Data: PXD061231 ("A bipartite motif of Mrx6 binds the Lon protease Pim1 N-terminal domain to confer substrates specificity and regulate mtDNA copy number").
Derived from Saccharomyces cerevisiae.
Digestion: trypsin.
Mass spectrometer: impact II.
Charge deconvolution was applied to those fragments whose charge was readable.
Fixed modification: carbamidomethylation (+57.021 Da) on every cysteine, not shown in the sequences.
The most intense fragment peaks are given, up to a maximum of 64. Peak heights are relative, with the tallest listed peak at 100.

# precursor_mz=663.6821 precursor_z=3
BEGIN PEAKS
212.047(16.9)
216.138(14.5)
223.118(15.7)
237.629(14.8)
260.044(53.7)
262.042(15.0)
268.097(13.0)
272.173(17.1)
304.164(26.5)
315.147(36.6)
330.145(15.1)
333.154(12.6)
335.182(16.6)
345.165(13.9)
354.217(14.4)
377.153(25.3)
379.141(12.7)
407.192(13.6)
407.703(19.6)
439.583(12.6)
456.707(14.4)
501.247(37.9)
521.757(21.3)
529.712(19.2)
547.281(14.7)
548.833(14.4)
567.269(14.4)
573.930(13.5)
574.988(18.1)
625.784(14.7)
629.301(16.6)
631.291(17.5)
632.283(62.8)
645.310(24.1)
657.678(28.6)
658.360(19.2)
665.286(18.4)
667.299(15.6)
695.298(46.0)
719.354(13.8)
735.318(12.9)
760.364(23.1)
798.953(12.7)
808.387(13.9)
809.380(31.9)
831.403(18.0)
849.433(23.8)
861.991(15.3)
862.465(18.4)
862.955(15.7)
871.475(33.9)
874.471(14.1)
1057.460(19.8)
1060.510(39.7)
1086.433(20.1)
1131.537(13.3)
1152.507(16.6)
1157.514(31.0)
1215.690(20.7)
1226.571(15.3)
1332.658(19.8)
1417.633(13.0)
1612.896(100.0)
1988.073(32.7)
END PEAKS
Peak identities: none made
Ranked matches: not identified